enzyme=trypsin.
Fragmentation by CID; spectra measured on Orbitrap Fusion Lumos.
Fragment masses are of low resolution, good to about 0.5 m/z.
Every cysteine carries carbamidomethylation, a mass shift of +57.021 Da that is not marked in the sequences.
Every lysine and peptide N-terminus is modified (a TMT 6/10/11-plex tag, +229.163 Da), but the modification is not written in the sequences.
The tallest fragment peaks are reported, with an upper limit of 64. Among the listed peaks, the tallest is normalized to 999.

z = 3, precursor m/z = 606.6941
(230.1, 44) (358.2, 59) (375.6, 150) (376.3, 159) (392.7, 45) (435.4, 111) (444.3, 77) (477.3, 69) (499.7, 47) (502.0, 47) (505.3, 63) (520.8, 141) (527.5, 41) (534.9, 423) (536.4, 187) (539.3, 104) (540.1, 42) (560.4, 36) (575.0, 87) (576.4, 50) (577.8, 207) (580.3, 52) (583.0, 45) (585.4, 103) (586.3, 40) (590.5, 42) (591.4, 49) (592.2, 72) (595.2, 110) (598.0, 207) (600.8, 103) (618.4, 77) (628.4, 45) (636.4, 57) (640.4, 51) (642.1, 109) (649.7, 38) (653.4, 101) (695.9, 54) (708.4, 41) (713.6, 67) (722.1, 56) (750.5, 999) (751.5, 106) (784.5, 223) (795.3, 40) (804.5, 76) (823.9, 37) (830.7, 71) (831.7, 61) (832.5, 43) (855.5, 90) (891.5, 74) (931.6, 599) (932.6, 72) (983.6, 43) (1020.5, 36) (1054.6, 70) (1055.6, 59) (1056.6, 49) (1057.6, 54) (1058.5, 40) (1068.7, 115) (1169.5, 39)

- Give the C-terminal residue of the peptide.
  Lysine (K)

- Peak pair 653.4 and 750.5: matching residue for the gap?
  A difference of 97.1 is observed; it matches proline (P), residue mass 97.1.

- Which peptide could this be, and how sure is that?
  GLLSLAFHPNYK
P(correct): 99%
Close rivals: none

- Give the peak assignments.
  376.3 y1, 539.3 y2, 653.4 y3, 750.5 y4, 375.6 y4^2, 444.3 y5^2, 713.6 b5, 784.5 b6, 931.6 b7, 1068.7 b8, 534.9 b8^2, 640.4 b10^2, 722.1 b11^2, 636.4 y3-17, 600.8 p-18^3, 540.1 y2+i, 751.5 y4+i, 932.6 b7+i

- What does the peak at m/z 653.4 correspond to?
  The signal at m/z 653.4 corresponds to y3, namely the last 3 residues (NYK), charge 1+.

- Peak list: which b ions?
  b5, b6, b7, b8, b10 and b11.

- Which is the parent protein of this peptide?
  Hedgehog-interacting protein (HHIP, Q96QV1), residues 283 to 294.